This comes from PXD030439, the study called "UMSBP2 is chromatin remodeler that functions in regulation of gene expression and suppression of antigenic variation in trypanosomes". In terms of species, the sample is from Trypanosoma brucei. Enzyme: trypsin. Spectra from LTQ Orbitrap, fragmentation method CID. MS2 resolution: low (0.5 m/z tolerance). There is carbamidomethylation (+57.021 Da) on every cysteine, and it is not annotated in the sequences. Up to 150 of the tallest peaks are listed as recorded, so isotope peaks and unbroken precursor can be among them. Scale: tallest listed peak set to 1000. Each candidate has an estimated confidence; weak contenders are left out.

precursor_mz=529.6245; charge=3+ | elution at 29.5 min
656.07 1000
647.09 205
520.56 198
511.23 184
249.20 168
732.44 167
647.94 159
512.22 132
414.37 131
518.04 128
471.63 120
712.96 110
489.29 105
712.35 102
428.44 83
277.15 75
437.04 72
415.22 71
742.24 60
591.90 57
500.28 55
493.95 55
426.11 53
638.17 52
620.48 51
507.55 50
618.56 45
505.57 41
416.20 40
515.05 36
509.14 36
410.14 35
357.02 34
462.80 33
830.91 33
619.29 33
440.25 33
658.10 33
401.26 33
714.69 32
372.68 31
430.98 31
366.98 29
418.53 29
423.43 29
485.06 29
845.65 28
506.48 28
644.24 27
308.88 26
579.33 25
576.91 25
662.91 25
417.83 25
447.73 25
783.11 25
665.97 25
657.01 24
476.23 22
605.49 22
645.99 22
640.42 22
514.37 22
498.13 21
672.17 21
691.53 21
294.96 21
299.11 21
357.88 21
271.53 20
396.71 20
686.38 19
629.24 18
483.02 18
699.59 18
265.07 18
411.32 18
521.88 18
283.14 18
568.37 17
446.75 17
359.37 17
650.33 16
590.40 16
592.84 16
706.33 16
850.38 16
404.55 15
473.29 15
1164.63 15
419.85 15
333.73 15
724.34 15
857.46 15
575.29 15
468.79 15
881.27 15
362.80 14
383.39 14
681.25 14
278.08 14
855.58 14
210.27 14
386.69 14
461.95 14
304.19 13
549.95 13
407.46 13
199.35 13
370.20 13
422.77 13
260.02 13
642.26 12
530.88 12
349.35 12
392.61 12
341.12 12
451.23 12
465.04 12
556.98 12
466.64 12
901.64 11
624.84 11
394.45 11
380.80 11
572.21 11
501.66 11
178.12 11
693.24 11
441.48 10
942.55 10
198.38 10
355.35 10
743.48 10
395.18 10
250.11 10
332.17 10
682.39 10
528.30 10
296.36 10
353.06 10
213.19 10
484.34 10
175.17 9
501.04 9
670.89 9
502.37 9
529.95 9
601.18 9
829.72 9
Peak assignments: 249.20 a2, 277.15 b2, 401.26 y4-NH3, 414.37 y8-H2O 2+ or y12 3+, 423.43 y8 2+, 428.44 b8 2+, 489.29 y5, 591.90 y11 2+, 647.09 y13-H2O 2+, 656.07 y13 2+, 732.44 y7, 742.24 b7
Proposed sequence: YLAGHSLLNEASLAK
Confidence in the match: very strong, 99%
Modified residues: none
Theoretical neutral mass: 1585.8464 Da
Precursor mass error: +3.3 ppm
Backbone bonds with an ion: 5 of 14
Taxon: Trypanosoma brucei
Precursor neutral mass: 1585.852 Da